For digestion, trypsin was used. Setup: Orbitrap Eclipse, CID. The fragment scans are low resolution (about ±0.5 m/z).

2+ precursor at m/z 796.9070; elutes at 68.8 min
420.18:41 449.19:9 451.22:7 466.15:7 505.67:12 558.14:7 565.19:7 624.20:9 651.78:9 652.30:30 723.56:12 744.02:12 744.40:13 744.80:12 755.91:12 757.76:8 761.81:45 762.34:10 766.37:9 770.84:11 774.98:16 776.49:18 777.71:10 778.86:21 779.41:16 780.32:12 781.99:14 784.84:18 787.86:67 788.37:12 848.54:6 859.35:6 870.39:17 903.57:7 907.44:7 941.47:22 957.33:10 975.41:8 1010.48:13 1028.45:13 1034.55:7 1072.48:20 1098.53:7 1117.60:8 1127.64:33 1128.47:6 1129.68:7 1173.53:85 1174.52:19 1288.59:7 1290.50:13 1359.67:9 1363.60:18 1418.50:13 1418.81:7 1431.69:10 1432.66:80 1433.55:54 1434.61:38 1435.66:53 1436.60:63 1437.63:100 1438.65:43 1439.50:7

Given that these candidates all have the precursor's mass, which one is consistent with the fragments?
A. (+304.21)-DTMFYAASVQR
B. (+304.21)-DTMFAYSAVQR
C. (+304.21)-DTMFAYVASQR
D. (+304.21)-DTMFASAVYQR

D, namely (+304.21)-DTMFASAVYQR. Matched b and y fragment ions: 7 for A, 9 for B, 9 for C and 14 for D.

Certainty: 0.99
Ion assignments: 1173.53 y10, 787.86 p-H2O++, 420.18 b1, 1127.64 b8, 652.30 b3, 941.47 y8, 1072.48 y9, 1174.52 y10 iso1, 870.39 b5, 1028.45 b7, 1010.48 b7-H2O, 1290.50 b9, 957.33 b6, 449.19 y3-NH3, 624.20 a3, 1418.81 b10, 565.19 y4, 466.15 y3, 1128.47 b8 iso1